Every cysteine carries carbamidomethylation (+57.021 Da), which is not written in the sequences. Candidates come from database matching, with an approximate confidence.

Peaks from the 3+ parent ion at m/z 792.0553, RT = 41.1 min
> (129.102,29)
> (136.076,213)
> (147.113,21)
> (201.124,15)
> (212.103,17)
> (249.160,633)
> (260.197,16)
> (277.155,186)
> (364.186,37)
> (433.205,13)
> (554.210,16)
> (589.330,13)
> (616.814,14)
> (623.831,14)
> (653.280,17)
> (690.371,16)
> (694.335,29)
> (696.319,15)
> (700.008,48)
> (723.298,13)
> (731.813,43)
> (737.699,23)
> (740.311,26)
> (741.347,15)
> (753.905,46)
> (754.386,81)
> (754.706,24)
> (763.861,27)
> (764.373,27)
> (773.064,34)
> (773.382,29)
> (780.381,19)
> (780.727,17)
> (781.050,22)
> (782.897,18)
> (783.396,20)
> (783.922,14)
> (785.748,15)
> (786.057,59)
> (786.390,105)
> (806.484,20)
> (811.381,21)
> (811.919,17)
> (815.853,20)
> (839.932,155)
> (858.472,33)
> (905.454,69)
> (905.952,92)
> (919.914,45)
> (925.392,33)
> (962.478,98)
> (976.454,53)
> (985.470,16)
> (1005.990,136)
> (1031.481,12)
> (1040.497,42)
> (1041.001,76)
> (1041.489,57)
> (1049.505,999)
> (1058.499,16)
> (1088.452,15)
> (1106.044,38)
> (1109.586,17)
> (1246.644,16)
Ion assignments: 147.11 is y1; 260.20 is y2; 806.48 is y6; 1109.59 is y9; 1246.64 is y10; 623.83 is y10++; 753.91 is y12++; 839.93 is y14++; 905.45 is y15++; 962.48 is y16++; 1005.99 is y17++; 1049.51 is y18++; 700.01 is y18+++; 1106.04 is y19++; 737.70 is y19+++; 277.16 is b2; 364.19 is b3; 919.91 is b16++; 129.10 is y1-H2O; 1040.50 is y18-H2O++; 1041.00 is y18-NH3++; 433.21 is b4-H2O; 249.16 is a2; 786.06 is prec-H2O+++; 786.39 is prec-NH3+++; 201.12 is int IS; 136.08 is Y immonium; 905.95 is y15++ M+1
Call: YISSNMGDFLHSTDRNYLIK
How sure: confident, 99%
Molecular formula: C105H160N28O33S
Theoretical neutral mass: 2373.1423 Da
Share of listed intensity explained: 79%
Residues the ladder does not order: G7-D8, F9-L10, S12-D14, R15-N16, Y17-L18

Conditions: The sample: run type: standard. Fragmented using HCD. These are synthetic peptides, not a digest.